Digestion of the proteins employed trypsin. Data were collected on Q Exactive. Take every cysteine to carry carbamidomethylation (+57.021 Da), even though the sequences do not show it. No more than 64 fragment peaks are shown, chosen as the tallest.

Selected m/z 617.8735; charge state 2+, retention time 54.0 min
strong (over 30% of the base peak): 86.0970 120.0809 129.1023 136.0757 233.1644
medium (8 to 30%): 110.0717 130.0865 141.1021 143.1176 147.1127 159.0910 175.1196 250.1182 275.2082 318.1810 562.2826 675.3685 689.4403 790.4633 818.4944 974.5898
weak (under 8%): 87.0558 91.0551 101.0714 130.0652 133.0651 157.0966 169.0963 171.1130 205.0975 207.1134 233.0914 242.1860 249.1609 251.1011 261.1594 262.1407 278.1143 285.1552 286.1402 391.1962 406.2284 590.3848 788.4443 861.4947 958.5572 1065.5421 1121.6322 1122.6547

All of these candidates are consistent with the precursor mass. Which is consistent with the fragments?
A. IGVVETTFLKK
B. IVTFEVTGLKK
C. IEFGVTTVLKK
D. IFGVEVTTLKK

Option D: IFGVEVTTLKK.

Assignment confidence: 0.99
Assignments:
| m/z | ion |
|---|---|
| 147.1127 | y1 |
| 275.2082 | y2 |
| 590.3848 | y5 |
| 818.4944 | y7 |
| 974.5898 | y9 |
| 261.1594 | b2 |
| 318.1810 | b3 |
| 129.1023 | y1-18 |
| 130.0865 | y1-17 |
| 233.1644 | a2 |
| 157.0966 | internal GV |
| 205.0975 | internal FG |
| 242.1860 | internal LK |
| 286.1402 | internal GVE |
| 86.0970 | imm L/I |
| 120.0809 | imm F |